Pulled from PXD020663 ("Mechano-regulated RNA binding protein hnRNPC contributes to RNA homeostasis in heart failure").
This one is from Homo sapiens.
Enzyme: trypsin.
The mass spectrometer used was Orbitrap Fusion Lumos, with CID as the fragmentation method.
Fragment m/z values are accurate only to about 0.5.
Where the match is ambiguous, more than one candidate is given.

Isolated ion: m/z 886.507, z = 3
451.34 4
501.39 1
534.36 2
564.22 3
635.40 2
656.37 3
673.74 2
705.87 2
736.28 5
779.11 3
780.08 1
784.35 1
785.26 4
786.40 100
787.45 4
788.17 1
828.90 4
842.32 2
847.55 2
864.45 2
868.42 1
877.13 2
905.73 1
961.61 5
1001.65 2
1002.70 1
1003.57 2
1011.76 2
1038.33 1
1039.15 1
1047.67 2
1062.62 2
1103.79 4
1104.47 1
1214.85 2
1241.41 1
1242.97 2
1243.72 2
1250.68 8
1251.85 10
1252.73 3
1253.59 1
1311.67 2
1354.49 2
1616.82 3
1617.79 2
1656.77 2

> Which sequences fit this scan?
#1 (tmtpro)-NDTK(tmtpro)EDVFVHQTAIK(tmtpro) (firm, 99%)

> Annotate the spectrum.
451.34 y1+ | 564.22 y2+ | 864.45 y5+ | 1001.65 y6+ | 1311.67 b6+ | 656.37 b6++ | 828.90 b9++ | 961.61 b11++ | 1047.67 b13++ | 1002.70 y6+ isotope

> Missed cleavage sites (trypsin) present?
Cleavage was missed after K4, for a total of 1.

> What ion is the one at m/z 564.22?
The signal at m/z 564.22 corresponds to y2+, namely the last 2 residues (IK), charge 1+.

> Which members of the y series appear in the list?
y1, y2, y5 and y6.